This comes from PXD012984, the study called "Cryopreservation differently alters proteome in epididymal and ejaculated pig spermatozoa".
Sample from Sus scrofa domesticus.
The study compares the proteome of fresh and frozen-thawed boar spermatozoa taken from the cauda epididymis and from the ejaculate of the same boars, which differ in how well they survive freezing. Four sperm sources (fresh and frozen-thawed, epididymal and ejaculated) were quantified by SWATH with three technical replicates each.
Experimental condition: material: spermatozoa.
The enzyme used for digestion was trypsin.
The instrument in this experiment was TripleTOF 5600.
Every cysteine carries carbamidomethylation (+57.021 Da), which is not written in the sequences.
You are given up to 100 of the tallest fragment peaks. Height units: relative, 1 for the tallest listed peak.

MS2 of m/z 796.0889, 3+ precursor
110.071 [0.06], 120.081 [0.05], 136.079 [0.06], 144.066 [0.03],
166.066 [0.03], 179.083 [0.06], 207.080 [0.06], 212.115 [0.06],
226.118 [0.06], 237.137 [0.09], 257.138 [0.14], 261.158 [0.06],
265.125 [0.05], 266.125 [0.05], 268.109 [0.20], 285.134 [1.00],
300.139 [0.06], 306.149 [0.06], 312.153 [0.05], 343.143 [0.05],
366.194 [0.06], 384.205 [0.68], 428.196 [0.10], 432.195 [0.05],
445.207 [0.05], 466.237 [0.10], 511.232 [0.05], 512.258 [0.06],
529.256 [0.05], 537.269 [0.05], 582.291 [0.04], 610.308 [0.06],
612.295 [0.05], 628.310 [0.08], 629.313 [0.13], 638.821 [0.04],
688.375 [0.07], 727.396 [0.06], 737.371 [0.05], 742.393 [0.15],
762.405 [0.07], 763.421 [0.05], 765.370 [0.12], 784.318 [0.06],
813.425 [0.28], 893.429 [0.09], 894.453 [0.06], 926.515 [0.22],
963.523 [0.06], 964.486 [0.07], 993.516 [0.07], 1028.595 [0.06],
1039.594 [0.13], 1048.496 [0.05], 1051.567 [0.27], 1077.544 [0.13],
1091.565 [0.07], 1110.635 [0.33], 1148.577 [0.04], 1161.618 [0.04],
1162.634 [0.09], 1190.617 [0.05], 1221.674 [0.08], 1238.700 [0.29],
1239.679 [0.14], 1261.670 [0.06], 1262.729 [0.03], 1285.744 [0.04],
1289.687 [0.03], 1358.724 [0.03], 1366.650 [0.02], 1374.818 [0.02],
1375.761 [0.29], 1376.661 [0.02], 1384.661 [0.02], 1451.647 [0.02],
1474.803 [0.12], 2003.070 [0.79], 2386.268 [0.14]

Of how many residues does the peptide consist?
21 amino acid residues.

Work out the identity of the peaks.
466.237: y4
629.313: y5 +Y
742.393: y6 +L
813.425: y7 +A
926.515: y8 +L
1039.594: y9 +L
1110.635: y10 +A
1238.700: y11 +Q
1375.761: y12 +H
688.375: y12(2+)
1474.803: y13 +V
2003.070: y18
1051.567: y19(2+) +V
285.134: b2 +FH
384.205: b3 +V
1148.577: b10
638.821: b11(2+) +Q
1221.674: y11-NH3
1358.724: y12-NH3
366.194: b3-H2O
993.516: b9-H2O
257.138: a2
2386.268: p
237.137: int. HV
266.125: int. HQ
300.139: int. PAM
428.196: int. PAMQ
432.195: int. AMQT
110.071: imm(H)
120.081: imm(F)
136.079: imm(Y)

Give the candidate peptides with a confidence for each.
FHVPAMQTVHQALLALYAYGR
Probability correct: 99%

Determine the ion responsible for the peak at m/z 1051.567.
m/z 1051.567 is due to y19(2+), that is, the last 19 residues (VPAMQTVHQALLALYAYGR), charge 2+.

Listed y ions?
y4, y5, y6, y7, y8, y9, y10, y11, y12, y13, y18 and y19.